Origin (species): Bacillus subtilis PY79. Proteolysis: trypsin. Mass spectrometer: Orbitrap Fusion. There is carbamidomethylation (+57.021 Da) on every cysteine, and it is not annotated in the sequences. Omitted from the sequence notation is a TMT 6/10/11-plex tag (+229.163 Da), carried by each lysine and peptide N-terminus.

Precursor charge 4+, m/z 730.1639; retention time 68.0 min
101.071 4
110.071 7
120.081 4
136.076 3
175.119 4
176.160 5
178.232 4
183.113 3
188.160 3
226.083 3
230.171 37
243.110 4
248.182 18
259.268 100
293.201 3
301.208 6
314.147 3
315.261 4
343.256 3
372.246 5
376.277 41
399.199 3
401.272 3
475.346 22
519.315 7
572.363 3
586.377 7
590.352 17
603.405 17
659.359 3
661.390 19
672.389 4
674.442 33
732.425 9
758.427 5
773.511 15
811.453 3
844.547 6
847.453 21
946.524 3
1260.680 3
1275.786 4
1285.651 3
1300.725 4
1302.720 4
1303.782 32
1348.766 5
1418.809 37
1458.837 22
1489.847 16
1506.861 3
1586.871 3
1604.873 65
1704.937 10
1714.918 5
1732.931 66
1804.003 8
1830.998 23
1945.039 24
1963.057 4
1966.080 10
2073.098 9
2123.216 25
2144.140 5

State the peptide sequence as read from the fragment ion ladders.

At charge 4+, a precursor m/z of 730.1639 gives a neutral mass of 2916.626 Da.

y ladder (C-terminus first), start = water + proton (19.018):
y1 376.277: +357.259 = K(+229.16)
y2 475.346: +99.069 = V
y3 603.405: +128.059 = Q
y4 674.442: +71.037 = A
y5 773.511: +99.069 = V
y6 844.547: +71.036 = A
From the last y ion up to MH+: 2073.09 = residues not identified by this step

Starting from a proton (1.007), the b series reads from the N-terminus:
b1 301.208: +300.201 = A with the terminal +229.16
b2 372.246: +71.038 = A
b3 519.315: +147.069 = F
b4 590.352: +71.037 = A
b5 661.390: +71.038 = A
b6 732.425: +71.035 = A
b7 847.453: +115.028 = D
b8 946.524: +99.071 = V
b9 1303.782: +357.258 = K(+229.16)
b10 1418.809: +115.027 = D
b11 1489.847: +71.038 = A
b12 1604.873: +115.026 = D
b13 1732.931: +128.058 = Q

Given the precursor mass, the b ion at 1732.931 and the y ion at 844.547 break bonds that are 341.16 apart: residues not identified by this step

Result: AAFAAADVKDADQ[gap 341.16]AVAQVK, incomplete where a mass is shown.

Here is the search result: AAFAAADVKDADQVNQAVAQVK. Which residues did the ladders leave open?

341.16 Da is VNQ, whose residues add up to 341.170.
Calculated mass 2916.628 Da; observed 2916.626 Da.

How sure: almost certain
What each peak is:
* 101.071 = immonium Q
* 120.081 = immonium F
* 230.171 = cleaved tag
* 243.110 = int NQ
* 301.208 = b1+
* 314.147 = int NQA
* 372.246 = b2+
* 376.277 = y1+
* 475.346 = y2+
* 519.315 = b3+
* 572.363 = int DVK
* 586.377 = y3-NH3+
* 590.352 = b4+
* 603.405 = y3+
* 659.359 = int KDAD
* 661.390 = b5+
* 674.442 = y4+
* 732.425 = b6+
* 773.511 = y5+
* 844.547 = y6+
* 847.453 = b7+
* 946.524 = b8+
* 1275.786 = a9+
* 1303.782 = b9+
* 1418.809 = b10+
* 1489.847 = b11+
* 1586.871 = b12-H2O+
* 1604.873 = b12+
* 1704.937 = a13+
* 1714.918 = b13-H2O+
* 1732.931 = b13+